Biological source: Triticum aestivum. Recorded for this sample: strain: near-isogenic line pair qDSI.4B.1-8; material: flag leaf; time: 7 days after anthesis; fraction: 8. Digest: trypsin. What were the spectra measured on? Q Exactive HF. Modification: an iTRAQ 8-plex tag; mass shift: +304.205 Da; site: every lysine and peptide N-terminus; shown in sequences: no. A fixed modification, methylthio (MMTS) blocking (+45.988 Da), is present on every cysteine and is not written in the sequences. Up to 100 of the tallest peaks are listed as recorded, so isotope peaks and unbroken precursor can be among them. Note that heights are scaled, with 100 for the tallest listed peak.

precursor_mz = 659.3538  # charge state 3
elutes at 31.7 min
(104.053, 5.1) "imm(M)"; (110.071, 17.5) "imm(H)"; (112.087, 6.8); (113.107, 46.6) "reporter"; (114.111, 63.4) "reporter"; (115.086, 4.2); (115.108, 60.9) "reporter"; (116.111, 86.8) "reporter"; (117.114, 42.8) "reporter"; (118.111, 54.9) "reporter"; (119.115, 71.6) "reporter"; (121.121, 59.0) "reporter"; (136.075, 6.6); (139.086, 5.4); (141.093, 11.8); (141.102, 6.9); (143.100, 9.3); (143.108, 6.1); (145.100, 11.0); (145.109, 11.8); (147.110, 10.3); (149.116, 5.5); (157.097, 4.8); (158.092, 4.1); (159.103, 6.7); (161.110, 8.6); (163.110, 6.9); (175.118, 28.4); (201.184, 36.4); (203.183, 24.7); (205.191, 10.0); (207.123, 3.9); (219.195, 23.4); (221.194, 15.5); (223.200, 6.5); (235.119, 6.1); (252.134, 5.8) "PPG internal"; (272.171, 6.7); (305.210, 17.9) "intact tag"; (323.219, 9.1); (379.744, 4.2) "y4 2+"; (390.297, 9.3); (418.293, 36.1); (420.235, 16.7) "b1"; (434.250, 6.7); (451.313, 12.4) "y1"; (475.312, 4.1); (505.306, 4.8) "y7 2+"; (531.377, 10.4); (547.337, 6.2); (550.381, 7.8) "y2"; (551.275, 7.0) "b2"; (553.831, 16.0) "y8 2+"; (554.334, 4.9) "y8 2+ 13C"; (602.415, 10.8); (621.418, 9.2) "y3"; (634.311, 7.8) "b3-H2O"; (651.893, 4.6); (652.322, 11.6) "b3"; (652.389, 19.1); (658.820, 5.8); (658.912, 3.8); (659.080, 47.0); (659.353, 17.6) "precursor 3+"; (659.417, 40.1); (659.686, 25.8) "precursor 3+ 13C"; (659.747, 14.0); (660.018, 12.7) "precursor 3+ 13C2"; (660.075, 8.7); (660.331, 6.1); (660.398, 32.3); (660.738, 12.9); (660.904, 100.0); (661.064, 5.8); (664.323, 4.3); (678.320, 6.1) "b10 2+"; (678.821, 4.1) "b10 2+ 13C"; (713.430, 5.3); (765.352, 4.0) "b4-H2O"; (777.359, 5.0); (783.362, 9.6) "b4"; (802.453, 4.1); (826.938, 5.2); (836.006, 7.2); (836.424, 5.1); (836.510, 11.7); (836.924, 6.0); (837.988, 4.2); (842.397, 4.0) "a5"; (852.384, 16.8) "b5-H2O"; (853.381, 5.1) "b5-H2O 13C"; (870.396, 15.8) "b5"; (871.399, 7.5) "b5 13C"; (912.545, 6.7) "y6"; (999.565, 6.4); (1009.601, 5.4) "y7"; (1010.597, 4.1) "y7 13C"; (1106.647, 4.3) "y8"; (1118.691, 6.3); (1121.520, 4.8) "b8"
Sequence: DMTMSPPGPHAVK
How sure: 99%
Chemical formula: C72[13C]14H142N22[15N]2O24S2
Theoretical neutral mass: 1975.0481 Da
Precursor error: -4.3 ppm
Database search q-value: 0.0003